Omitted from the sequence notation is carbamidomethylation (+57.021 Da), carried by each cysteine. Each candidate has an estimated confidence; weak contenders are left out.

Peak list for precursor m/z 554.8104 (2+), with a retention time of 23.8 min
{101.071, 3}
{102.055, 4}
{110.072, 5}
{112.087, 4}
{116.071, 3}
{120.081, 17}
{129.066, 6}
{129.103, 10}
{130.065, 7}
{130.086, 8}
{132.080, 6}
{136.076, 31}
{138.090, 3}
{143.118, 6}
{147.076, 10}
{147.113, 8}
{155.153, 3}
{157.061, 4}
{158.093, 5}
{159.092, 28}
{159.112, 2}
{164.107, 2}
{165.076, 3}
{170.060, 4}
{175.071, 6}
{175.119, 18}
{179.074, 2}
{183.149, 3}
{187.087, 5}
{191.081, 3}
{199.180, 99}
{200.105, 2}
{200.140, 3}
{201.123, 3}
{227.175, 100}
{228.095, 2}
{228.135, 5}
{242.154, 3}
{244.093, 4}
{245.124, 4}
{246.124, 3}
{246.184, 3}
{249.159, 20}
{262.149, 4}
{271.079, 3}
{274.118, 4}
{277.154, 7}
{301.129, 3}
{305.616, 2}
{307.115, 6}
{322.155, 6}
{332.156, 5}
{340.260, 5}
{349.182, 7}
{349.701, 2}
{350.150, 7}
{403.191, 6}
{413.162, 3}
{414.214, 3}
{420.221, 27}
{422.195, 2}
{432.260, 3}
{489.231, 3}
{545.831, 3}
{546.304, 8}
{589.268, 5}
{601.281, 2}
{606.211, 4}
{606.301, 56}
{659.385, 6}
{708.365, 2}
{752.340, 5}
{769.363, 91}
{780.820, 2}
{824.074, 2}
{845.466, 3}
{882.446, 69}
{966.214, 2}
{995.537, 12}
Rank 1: none found

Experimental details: The proteins underwent trypsin digestion. Instrument: Q Exactive HF, HCD.